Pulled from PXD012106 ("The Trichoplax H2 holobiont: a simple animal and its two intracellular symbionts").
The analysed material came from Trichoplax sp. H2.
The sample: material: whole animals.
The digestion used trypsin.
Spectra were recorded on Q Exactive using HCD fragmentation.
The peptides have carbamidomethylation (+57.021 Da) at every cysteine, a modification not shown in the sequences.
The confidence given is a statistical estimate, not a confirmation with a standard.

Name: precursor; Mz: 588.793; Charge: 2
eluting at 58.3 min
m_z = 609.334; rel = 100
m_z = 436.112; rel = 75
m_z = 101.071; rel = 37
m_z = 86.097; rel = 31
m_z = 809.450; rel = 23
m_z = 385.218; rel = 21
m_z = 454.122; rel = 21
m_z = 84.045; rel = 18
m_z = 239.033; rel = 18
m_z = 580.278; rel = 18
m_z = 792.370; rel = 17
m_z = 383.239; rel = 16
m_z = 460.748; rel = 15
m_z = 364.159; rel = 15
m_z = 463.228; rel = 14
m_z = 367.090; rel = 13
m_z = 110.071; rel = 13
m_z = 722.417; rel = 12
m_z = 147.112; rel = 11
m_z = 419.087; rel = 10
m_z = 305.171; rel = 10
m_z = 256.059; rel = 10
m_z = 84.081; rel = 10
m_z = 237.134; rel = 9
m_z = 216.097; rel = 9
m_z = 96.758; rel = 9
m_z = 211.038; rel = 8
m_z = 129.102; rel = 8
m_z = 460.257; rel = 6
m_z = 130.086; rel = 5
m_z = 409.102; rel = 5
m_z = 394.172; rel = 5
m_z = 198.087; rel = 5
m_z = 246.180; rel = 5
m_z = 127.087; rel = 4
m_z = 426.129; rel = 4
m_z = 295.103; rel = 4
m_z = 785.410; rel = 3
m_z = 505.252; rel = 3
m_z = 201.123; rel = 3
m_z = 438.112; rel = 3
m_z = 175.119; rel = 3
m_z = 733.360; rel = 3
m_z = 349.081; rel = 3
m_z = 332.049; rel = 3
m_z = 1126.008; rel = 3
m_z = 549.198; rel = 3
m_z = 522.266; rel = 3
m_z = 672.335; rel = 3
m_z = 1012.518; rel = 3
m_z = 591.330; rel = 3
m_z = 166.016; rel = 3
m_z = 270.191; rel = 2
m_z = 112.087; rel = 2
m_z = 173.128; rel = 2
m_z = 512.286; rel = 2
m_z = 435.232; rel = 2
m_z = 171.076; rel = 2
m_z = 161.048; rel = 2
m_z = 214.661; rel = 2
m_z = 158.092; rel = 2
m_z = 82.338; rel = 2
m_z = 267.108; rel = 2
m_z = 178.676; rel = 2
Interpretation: RLDGTELCGR
Reliability: 0.99
Calculated mass: 1175.5717 Da
Explained intensity: 18%
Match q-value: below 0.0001
Protein match: RRM domain-containing protein (TRIADDRAFT_23659, B3RTL0)
Position in protein: 160-169
Labelled peaks:
mz,ion
84.045,immonium E-H2O
86.097,immonium L/I
112.087,immonium R-NH3
158.092,y(1)-NH3
175.119,y(1)
270.191,b(2)
385.218,b(3)
505.252,y(4)
580.278,parent-NH3++
672.335,b(6)
785.410,b(7)
792.370,y(7)